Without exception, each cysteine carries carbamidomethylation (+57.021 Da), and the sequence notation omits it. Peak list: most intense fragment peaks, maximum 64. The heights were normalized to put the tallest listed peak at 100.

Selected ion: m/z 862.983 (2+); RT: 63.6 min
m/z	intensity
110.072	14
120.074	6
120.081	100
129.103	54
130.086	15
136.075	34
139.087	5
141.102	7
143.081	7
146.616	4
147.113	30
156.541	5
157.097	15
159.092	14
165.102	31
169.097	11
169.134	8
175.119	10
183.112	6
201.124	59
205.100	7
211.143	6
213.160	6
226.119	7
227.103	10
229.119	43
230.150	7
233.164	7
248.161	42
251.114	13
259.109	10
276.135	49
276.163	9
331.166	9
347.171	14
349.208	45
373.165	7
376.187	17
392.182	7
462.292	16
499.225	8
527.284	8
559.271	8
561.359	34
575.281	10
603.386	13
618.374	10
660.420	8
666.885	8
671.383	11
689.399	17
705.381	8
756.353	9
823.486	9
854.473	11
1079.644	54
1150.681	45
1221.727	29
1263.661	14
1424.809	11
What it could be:
- DLFQAAGAKYVVLTTK (prob. 99%)
PTMs: none | Calculated mass: 1723.9509 Da | Cleavages seen: 11 of 15 | From protein: Tissue alpha-L-fucosidase (FUCA1, P04066) | Order not fixed by the main ion series: D1-L2, G7-K9, Y10-V11
Labelled peaks:
110.072	14	unknown
120.074	6	unknown
120.081	100	Imm-F
129.103	54	y1-H2O
130.086	15	y1-NH3
136.075	34	Imm-Y
139.087	5	unknown
141.102	7	unknown
143.081	7	int(AA)
146.616	4	unknown
147.113	30	y1
156.541	5	unknown
157.097	15	unknown
159.092	14	unknown
165.102	31	unknown
169.097	11	unknown
169.134	8	unknown
175.119	10	unknown
183.112	6	unknown
201.124	59	a2
205.100	7	unknown
211.143	6	unknown
213.160	6	int(VL)
226.119	7	unknown
227.103	10	unknown
229.119	43	b2
230.150	7	y2-H2O
233.164	7	unknown
248.161	42	y2
251.114	13	unknown
259.109	10	unknown
276.135	49	int(FQ)
276.163	9	unknown
331.166	9	unknown
347.171	14	int(FQA)
349.208	45	y3
373.165	7	unknown
376.187	17	b3
392.182	7	unknown
462.292	16	y4
499.225	8	unknown
527.284	8	unknown
559.271	8	unknown
561.359	34	y5
575.281	10	b5
603.386	13	unknown
618.374	10	unknown
660.420	8	unknown
666.885	8	y13-NH3++
671.383	11	unknown
689.399	17	unknown
705.381	8	unknown
756.353	9	unknown
823.486	9	y7
854.473	11	parent-NH3++
1079.644	54	y10
1150.681	45	y11
1221.727	29	y12
1263.661	14	b12
1424.809	11	unknown

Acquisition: The analysed material came from Homo sapiens. Fragmentation was done with HCD.